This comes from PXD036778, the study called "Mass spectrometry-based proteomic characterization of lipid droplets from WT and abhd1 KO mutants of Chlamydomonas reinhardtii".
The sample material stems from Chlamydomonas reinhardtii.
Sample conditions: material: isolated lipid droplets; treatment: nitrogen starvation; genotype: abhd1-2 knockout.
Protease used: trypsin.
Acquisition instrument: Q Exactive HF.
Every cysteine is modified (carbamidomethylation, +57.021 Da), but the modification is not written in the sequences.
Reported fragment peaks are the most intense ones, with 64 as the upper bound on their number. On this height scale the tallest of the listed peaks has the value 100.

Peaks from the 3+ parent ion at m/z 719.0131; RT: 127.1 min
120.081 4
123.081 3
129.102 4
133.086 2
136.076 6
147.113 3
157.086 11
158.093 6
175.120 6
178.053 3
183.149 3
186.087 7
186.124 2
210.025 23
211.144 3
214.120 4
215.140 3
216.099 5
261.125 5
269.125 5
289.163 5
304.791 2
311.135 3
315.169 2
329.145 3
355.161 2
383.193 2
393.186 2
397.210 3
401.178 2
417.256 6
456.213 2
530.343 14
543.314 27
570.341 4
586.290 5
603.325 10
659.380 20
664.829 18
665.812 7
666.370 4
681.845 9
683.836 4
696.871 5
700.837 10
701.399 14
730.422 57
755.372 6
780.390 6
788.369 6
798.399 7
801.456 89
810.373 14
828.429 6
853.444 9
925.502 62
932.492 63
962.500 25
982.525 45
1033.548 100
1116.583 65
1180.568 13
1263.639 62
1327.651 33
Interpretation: NATNVEQAFM[Oxidation]TMAAEIKNR (prob. 99%)
Chemical formula: C89H147N27O31S2 | Precursor mass error: -1.1 ppm | Matched intensity: 56% | Bonds covered: 13 of 18 | Protein: GTP-binding protein YPTC1 (YPTC1, Q39571) | Position in protein: 154-172 | Protein's organism: Chlamydomonas reinhardtii | Measured neutral mass: 2154.017 Da
Fragment assignments: 120.081 imm(F), 158.093 a2, 175.120 y1, 186.087 b2, 186.124 internal NV-CO, 214.120 internal NV, 216.099 internal TN, 269.125 b3-H2O, 289.163 y2, 311.135 internal EQA-H2O, 315.169 internal TNV, 329.145 internal EQA, 401.178 b4, 417.256 y3, 530.343 y4, 659.380 y5, 730.422 y6, 755.372 y13-NH3^2, 801.456 y7, 810.373 b8-H2O, 932.492 y8, 1033.548 y9, 1116.583 y10-CH4SO, 1180.568 y10, 1327.651 y11